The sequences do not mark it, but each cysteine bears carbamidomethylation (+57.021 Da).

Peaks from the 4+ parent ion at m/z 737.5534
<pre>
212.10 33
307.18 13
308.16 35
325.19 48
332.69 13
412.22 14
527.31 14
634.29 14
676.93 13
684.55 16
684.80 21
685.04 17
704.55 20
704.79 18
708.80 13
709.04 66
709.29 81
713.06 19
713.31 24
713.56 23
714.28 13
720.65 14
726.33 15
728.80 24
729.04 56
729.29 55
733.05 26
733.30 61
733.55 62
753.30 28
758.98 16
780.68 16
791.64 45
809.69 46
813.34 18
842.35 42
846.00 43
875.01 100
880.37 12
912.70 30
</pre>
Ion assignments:
| m/z | ion |
|---|---|
| 212.10 | b2 |
| 307.18 | b3-18 |
| 308.16 | b3-17 |
| 325.19 | b3 |
| 332.69 | y5^2 |
| 412.22 | b4 |
| 527.31 | y4 |
| 634.29 | y10^2 |
| 676.93 | y16^3 |
| 709.04 | y23^4 |
| 709.29 | y23^4 M+1 |
| 713.06 | p-98^4 |
| 713.31 | p-98^4 M+1 |
| 713.56 | p-98^4 M+2 |
| 733.05 | p-18^4 |
| 733.30 | p-17^4 |
| 733.55 | p-17^4 M+1 |
| 753.30 | y18^3 |
| 791.64 | y19^3 |
| 846.00 | y20^3 |
| 875.01 | y21^3 |
| 912.70 | y22^3 |
Peptide: NPLSYDTQGRDS(ph)S(ph)VEEESEHSHKR (very weak, 30%) / NPLSYDT(ph)QGRDS(ph)SVEEESEHSHKR (very weak, 15%) / NPLSYDT(ph)QGRDSS(ph)VEEESEHSHKR (very weak, 15%)
The site of the modification is ambiguous.
Observed mass: 2946.184 Da

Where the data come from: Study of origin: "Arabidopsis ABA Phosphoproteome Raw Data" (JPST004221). Sample: Arabidopsis thaliana. Sample details: strain: Col-0; genotype: wild type; material: shoot; treatment: abscisic acid (ABA); dose: 50 µM; time: 90 min; extract: phosphopeptide enrichment (HAMMOC). Proteins were proteolysed with trypsin. Tandem mass spectra were obtained on Q Exactive by means of HCD fragmentation.